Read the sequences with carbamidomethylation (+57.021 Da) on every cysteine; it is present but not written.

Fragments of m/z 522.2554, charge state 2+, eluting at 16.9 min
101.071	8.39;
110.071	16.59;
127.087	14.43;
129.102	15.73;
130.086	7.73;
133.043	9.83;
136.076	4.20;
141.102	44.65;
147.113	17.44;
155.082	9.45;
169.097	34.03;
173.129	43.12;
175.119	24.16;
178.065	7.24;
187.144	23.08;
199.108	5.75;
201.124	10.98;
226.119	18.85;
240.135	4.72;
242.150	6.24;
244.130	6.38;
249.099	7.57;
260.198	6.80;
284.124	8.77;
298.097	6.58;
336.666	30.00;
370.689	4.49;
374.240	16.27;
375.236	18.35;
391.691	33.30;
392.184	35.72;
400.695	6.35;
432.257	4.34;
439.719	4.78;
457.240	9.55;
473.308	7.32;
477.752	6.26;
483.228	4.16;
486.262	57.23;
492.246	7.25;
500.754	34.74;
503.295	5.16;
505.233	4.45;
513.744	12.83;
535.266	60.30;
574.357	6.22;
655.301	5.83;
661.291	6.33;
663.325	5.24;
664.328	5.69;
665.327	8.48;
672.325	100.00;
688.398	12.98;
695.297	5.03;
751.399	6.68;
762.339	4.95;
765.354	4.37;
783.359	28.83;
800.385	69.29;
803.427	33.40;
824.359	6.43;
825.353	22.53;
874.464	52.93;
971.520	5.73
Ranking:
#1 (+43.01)-SIQHCSIR [probable, 85%]
#2 anything else [outside chance, 15%]
Elemental formula: C41H70N16O14S | Theoretical neutral mass: 1042.4978 Da | Error: -1.5 ppm | Bonds covered: 6 of 7 | Neutral mass: 1042.496 Da
Fragment annotation:
y1+: 175.119
y3+: 375.236
y4+: 535.266
y5+: 672.325
y5++: 336.666
y6+: 800.385
y6++: 400.695
y7++: 457.240
b2+: 244.130
y5-NH3+: 655.301
y6-NH3+: 783.359
y6-H2O++: 391.691
y6-NH3++: 392.184
b2-H2O+: 226.119
precursor-NH3++: 513.744
internal SI-CO: 173.129
internal SI: 201.124
internal IQ: 242.150
internal HC: 298.097
imm(Q): 101.071
imm(H): 110.071
imm(C(cam)): 133.043

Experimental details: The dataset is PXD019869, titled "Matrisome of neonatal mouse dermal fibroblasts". The biological material was derived from Mus musculus. Fibroblast-derived ECM decellularized (Triton X-100, ammonium hydroxide), solubilized in 8 M urea/DTT, deglycosylated, Lys-C/trypsin digested; nanoLC C18 120-min gradient, Orbitrap Velos Pro, data-dependent top-10 HCD. Sample details: material: extracellular matrix deposited by neonatal dermal fibroblasts; genotype: wild type; extract: decellularized matrix, urea solubilized, deglycosylated, Lys-C/trypsin digest. Enzymatic digestion was performed using trypsin. MS instrument: LTQ Orbitrap Velos.